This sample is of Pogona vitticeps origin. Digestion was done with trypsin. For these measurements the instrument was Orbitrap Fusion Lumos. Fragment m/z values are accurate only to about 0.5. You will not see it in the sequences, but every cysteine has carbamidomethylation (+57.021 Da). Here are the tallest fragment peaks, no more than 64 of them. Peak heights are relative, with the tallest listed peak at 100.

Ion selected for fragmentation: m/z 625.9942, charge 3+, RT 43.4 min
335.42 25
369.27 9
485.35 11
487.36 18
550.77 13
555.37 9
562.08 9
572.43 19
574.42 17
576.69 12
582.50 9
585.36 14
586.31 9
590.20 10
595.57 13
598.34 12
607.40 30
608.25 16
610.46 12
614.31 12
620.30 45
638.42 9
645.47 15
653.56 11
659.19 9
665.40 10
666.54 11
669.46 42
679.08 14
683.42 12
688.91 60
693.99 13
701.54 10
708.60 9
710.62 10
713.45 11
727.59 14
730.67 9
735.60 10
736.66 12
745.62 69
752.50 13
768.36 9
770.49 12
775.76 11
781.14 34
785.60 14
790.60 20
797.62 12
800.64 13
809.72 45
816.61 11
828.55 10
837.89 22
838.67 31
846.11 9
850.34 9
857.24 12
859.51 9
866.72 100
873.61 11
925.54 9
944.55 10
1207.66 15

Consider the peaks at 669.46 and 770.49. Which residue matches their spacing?
With a residue mass of 101.05, threonine (T) matches the gap of 101.03.

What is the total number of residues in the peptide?
Length: 20 residues.

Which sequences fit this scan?
GSGGGALYLRSSTPSAAAPR (confident)

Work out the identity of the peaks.
y5 485.35, y6 572.43, y7 669.46, y7++ 335.42, y8 770.49, y10 944.55, y11++ 550.77, y13++ 688.91, y14++ 745.62, y15++ 781.14, y16++ 809.72, y17++ 837.89, y18++ 866.72, b13 1207.66, y6-NH3 555.37, y8-H2O 752.50, b6-H2O 369.27, y12++ or y19+++ 607.40, precursor-H2O+++ 620.30

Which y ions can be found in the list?
y5, y6, y7, y8, y10, y11, y13, y14, y15, y16, y17 and y18.